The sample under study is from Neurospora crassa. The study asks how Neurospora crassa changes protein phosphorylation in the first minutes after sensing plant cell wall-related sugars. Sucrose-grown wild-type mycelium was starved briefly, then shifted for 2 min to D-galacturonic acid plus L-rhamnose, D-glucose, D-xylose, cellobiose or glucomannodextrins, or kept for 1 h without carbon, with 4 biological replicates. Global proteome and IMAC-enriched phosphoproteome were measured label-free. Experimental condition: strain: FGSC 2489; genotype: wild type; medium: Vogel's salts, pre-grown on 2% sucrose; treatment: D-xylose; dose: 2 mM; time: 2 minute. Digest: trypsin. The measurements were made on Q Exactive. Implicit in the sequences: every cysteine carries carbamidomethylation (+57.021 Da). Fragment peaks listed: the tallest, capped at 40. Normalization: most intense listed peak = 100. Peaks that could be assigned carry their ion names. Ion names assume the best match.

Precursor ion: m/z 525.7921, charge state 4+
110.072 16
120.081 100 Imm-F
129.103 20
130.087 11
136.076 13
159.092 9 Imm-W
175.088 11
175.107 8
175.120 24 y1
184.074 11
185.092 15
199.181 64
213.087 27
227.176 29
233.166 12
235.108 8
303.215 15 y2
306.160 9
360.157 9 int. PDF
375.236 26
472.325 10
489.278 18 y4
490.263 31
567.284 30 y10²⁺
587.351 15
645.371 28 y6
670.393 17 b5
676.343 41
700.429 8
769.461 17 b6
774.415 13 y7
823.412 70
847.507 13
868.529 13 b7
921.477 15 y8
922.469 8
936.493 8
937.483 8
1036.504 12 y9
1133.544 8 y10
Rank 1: KIEWLVVVPDFEGVGEKR
Estimated probability: 99%
Formula: C98H154N24O27
Error: -1.1 ppm
Intensity explained: 40%
Backbone bonds with an ion: 11 of 17
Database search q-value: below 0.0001
Neutral mass: 2099.139 Da
Order not fixed by the main ion series: K1-L5, G13-V14, G15-E16